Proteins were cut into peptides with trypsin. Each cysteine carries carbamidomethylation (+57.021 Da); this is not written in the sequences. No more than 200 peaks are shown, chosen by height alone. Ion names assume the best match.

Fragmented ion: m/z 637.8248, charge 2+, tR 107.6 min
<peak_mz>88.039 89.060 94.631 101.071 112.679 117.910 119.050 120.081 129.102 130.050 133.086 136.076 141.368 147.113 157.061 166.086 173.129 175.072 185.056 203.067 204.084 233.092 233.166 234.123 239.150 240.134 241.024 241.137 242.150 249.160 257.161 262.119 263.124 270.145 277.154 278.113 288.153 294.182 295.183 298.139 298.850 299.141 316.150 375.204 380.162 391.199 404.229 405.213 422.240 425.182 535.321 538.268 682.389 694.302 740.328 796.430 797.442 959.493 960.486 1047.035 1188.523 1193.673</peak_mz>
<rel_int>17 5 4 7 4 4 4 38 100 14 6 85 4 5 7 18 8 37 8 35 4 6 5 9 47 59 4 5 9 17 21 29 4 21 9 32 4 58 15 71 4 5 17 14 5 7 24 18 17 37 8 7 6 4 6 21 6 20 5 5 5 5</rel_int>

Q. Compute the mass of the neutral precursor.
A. Evaluating 2 × (m/z − 1.00728) gives 1273.635 Da.

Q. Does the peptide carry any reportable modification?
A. No, none.

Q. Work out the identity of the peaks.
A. y1 at 166.086, y2 at 294.182, y3 at 422.240, y4 at 535.321, y5 at 682.389, y6 at 796.430, y7 at 959.493, b2 at 203.067, b3 at 316.150, b6 at 740.328, y2-NH3 at 277.154, y3-H2O at 404.229, y3-NH3 at 405.213, b2-H2O at 185.056, b3-H2O at 298.139, a1 at 88.039, a2 at 175.072, a3 at 288.153, internal NF-CO at 234.123, internal IQ at 242.150, internal QK at 257.161, internal NF at 262.119, internal YN at 278.113, internal NFI at 375.204, internal LYN at 391.199, internal YNF at 425.182, internal LYNF at 538.268, immonium Q at 101.071, immonium F at 120.081, immonium Y at 136.076, internal NF isotope at 263.124, y2 isotope at 295.183, b3-H2O isotope at 299.141

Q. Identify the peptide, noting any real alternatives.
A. DSLYNFIQKF (0.99)

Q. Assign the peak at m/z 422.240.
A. m/z 422.240, ion y3, the last 3 residues (QKF), charge 1+.

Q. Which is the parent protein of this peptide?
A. Aminodeoxyfutalosine synthase (mqnE_1, A0AAD1G3H0, Helicobacter pylori), residues 365 to 374 (not unique: other genes encoding it, 3).

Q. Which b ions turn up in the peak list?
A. b2, b3 and b6.

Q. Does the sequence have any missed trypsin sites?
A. Cleavage was missed after K9, for a total of 1.